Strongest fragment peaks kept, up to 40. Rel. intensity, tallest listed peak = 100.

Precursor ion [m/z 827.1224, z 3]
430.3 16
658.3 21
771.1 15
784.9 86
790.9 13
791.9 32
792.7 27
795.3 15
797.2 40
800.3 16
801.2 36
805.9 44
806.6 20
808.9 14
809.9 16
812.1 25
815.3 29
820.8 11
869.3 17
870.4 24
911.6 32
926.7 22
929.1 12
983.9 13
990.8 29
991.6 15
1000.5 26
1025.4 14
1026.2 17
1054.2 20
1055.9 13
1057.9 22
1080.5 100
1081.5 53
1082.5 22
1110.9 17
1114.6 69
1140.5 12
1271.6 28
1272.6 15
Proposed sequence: GLAEEKDGVQLMKPIPDLDGLLK
Estimated confidence: 0.99
PTMs: none
Molecular formula: C110H187N27O35S
Theoretical neutral mass: 2478.3404 Da
Error: +2.0 ppm
Cleavages seen: 12 of 22
Order taken from the database: G1-E5, Q10-L11, P14-I15, P16-D17, L18-D19, L21-K23
Peak labels: 1080.5 y_10, 1081.5 y_10 isotope, 805.9 b_15^2, 911.6 b_17^2, 990.8 y_18^2, 1271.6 b_12, 870.4 y_8, 926.7 y_17^2, 658.3 y_6, 1054.2 b_20^2, 1110.9 b_21^2 or y_20-H2O^2, 869.3 y_16^2, 430.3 y_4, 800.3 b_8, 1272.6 b_12 isotope, 1025.4 b_19^2, 790.9 y_14^2, 1140.5 b_11

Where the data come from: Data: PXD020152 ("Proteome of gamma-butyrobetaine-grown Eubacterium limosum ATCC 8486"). The sample under study is from Eubacterium limosum. Conditions of this sample: strain: ATCC 8486; genome: CP019962.1; material: cells; treatment: gamma-butyrobetaine as growth substrate; dose: 50 mM; medium: defined anaerobic low salt medium. The peptides result from digestion with trypsin. Acquisition was done on Orbitrap Fusion. Fragment m/z values are accurate only to about 0.5.